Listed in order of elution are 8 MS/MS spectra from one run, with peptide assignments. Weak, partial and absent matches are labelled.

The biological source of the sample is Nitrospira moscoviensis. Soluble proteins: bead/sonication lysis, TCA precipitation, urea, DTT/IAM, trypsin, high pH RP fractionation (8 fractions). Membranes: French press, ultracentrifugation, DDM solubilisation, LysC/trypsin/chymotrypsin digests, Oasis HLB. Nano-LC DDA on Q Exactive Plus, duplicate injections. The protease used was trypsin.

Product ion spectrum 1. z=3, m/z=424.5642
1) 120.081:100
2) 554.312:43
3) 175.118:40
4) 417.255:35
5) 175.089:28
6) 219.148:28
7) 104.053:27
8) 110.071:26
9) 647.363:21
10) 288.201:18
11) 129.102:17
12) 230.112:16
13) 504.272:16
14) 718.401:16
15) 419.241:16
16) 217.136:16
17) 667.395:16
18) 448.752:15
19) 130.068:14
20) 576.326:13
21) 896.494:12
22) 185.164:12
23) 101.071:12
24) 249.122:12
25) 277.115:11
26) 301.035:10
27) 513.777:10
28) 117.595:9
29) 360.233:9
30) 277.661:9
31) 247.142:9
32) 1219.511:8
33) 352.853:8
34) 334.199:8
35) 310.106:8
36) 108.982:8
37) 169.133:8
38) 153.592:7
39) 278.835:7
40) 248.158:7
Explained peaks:
- y1, 175.118
- y2, 360.233
- y3, 417.255
- y4, 554.312
- y4++, 277.661
- y5, 667.395
- y5++, 334.199
- y7, 896.494
- y7++, 448.752
- b2, 247.142
- y8-H2O++, 504.272
- a2, 219.148
- int(TQ), 230.112
- int(FE-CO), 249.122
- int(FE), 277.115
- Q immonium, 101.071
- H immonium, 110.071
- F immonium, 120.081
Best hit: VFETQIHGK(+57.02)R - 70%

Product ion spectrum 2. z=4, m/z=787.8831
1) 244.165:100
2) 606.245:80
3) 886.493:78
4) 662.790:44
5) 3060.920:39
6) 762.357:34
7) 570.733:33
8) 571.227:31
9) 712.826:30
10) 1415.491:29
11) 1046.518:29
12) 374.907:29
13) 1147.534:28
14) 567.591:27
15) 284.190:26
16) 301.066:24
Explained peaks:
- y9, 886.493
- b9++, 570.733
- b10++, 606.245
- b11++, 662.790
Best hit: QRDEAQC(+57.02)DHAIVVAPAFDHTPGKDSALAK picked at isotope +1 - 60%

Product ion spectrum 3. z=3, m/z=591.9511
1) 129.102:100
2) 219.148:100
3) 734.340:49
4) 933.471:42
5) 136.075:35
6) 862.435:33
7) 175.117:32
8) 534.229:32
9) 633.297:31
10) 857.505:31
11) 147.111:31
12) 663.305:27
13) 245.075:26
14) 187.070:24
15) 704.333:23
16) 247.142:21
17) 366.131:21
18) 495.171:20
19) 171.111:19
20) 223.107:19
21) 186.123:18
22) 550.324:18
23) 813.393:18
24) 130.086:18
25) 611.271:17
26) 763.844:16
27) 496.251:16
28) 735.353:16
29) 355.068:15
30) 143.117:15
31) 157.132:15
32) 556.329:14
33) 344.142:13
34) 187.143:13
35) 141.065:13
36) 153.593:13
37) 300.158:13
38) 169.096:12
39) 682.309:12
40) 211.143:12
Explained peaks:
- y1, 175.117
- y6, 663.305
- y7, 734.340
- y8, 862.435
- y9, 933.471
- y14++, 763.844
- y15++, 813.393
- b2, 247.142
- a2, 219.148
- int(DEV), 344.142
- int(SYD), 366.131
- int(SYDE), 495.171
- Y immonium, 136.075
Best hit: FVSYDEVAKASESQGR picked at isotope +1 - 90%
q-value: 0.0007
Organism: Nitrospira moscoviensis
Residues the ladder does not order: S3-V7, S11-G15

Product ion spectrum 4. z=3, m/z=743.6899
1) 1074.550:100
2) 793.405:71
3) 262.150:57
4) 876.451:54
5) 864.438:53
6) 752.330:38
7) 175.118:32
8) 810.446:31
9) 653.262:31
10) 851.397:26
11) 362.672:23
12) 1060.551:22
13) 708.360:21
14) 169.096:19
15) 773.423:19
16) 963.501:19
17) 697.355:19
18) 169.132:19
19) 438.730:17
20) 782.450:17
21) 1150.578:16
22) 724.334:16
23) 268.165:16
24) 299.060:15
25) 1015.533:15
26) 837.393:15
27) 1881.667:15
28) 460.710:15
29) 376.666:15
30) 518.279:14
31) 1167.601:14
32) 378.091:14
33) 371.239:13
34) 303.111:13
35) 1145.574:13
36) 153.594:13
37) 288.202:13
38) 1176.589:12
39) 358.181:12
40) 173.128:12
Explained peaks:
- y1, 175.118
- y2, 262.150
- y6, 708.360
- y8, 876.451
- y8++, 438.730
- y10, 1074.550
- y11, 1145.574
- b7, 653.262
- b8, 752.330
- b8++, 376.666
- b9, 851.397
- a8, 724.334
- int(AP), 169.096
- int(C(+57.02)AA), 303.111
Best hit: SGEHGGQVVC(+57.02)AAPTPAFIADSR picked at isotope +2 - 90%
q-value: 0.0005
Organism: Nitrospira moscoviensis
Residues the ladder does not order: S1-Q7, C10-A11, P13-T14, P15-A16, F17-D20

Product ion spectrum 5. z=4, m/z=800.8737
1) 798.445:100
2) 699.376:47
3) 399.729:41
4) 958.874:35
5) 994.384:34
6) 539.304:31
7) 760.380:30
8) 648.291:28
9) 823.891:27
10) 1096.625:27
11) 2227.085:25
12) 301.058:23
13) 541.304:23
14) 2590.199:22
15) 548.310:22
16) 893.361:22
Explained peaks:
- y7, 648.291
- y9, 893.361
- y19++, 958.874
- y20++, 994.384
- b5, 541.304
- b7, 699.376
- b8, 798.445
- b8++, 399.729
- b11-H2O++, 548.310
Best hit: RVDAVTGVITTVAGN(+0.98)GDSGYEDKNMGGC(+57.02)GAAR picked at isotope +1 - 60%

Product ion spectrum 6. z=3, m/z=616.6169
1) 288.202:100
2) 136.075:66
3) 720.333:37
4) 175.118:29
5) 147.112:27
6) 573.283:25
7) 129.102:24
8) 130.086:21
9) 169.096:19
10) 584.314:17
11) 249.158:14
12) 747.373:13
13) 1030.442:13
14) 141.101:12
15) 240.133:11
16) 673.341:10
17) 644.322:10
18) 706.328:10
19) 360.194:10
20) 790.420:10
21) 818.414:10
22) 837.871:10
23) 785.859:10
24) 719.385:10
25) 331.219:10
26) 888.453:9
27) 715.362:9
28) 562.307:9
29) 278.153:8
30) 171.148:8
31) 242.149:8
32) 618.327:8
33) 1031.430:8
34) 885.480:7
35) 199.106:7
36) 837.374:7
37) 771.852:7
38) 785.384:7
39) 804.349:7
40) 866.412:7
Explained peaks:
- y1, 147.112
- y2, 278.153
- y8, 1030.442
- b5, 584.314
- b6, 747.373
- b7, 818.414
- b12++, 720.333
- b13++, 785.859
- y1-H2O, 129.102
- y1-NH3, 130.086
- a6, 719.385
- a7, 790.420
- Y immonium, 136.075
Best hit: LREQGYAPEMIEMMK, carrying a sodium ion in place of a proton (+21.982 Da) at an undetermined site - 40%

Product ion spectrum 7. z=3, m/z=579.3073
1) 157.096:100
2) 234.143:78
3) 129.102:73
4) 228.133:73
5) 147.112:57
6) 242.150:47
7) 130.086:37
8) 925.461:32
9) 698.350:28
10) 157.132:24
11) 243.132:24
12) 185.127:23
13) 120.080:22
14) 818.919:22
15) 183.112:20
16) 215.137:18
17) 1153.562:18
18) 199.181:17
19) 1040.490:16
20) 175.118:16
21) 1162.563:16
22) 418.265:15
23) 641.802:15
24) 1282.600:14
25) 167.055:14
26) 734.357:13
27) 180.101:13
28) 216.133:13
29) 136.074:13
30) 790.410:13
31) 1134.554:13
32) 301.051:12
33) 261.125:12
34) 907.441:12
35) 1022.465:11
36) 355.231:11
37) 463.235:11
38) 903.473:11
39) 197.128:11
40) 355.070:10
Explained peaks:
- y1, 147.112
- y2, 234.143
- y4, 418.265
- y9, 925.461
- y9++, 463.235
- y10, 1040.490
- y11, 1153.562
- y12, 1282.600
- y12++, 641.802
- y13++, 698.350
- y15++, 790.410
- y16++, 818.919
- b2, 157.096
- b3, 228.133
- y1-NH3, 130.086
- y2-H2O, 216.133
- y9-H2O, 907.441
- y10-H2O, 1022.465
- a2, 129.102
- int(AL-CO), 157.132
- int(AL), 185.127
- int(LE-CO), 215.137
- int(GAL), 242.150
- int(LE), 243.132
- int(GALL), 355.231
Best hit: VGALLELDGPTTEALSK with a sodium ion in place of a proton (+21.982 Da) (unlocalised) - 90%
Organism: Nitrospira moscoviensis

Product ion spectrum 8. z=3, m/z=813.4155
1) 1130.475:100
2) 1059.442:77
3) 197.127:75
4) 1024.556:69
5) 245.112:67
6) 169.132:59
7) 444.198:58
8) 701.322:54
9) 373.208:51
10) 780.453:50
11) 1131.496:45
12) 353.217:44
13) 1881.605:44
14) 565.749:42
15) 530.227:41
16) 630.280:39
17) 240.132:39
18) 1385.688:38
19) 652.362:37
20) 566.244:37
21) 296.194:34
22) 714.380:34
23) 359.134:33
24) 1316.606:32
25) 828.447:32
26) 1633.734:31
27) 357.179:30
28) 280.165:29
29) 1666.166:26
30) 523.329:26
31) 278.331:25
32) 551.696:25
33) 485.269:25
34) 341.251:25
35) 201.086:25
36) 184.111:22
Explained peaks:
- y2, 245.112
- y3, 373.208
- y8, 828.447
- y10, 1024.556
- b5, 630.280
- b6, 701.322
- b7++, 444.198
- b9, 1059.442
- b9++, 530.227
- b10, 1130.475
- b10++, 565.749
- int(VP-CO), 169.132
- int(VP), 197.127
- int(EA), 201.086
- int(VPV), 296.194
- int(PVVG), 353.217
- int(WGD), 359.134
Best hit: RNTEEAWGDALAVPVVGVAEKPE picked at isotope +1 - 90%
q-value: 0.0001
Organism: Nitrospira moscoviensis
Residues the ladder does not order: R1-E5, G8-D9, L11-V13, P14-V15, V16-E20, P22-E23